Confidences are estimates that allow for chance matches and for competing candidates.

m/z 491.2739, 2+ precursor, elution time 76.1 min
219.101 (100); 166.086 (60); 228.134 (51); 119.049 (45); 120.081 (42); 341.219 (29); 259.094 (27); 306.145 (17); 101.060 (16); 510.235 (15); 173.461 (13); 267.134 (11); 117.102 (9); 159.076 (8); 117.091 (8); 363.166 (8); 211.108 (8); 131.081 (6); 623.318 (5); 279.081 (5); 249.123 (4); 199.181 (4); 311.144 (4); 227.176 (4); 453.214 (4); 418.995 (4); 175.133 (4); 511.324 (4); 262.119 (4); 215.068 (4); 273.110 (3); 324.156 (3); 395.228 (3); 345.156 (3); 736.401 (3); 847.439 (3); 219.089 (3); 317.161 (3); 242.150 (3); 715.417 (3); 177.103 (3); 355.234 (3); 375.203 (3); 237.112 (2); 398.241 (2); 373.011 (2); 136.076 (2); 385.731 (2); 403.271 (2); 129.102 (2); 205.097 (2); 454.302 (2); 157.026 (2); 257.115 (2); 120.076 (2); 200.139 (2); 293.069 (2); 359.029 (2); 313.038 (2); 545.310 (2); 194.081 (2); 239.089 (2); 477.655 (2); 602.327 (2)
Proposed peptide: VQLIGFGTF (confidence 0.50); alternatively VQIIGFGTF (confidence 0.50)
Neutral mass: 980.533 Da
What each peak is (best match):
120.081,Imm-F
131.081,int. GT-28
159.076,int. GT
166.086,y1
177.103,int. GF-28
199.181,int. LI-28
200.139,a2
205.097,int. GF
211.108,b2-17
227.176,int. LI
228.134,b2
242.150,int. QL
249.123,y2-18
262.119,int. GFG
267.134,y2
306.145,y3-18
324.156,y3
341.219,b3
355.234,int. QLI
363.166,int. GFGT
375.203,int. IGFG
453.214,y4-18
454.302,b4
510.235,y5-18
511.324,b5
623.318,y6-18
715.417,b7
736.401,y7-18

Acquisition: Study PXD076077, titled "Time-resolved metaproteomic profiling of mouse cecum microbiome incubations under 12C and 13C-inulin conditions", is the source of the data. The digestion used trypsin. Acquired on Orbitrap Fusion with HCD.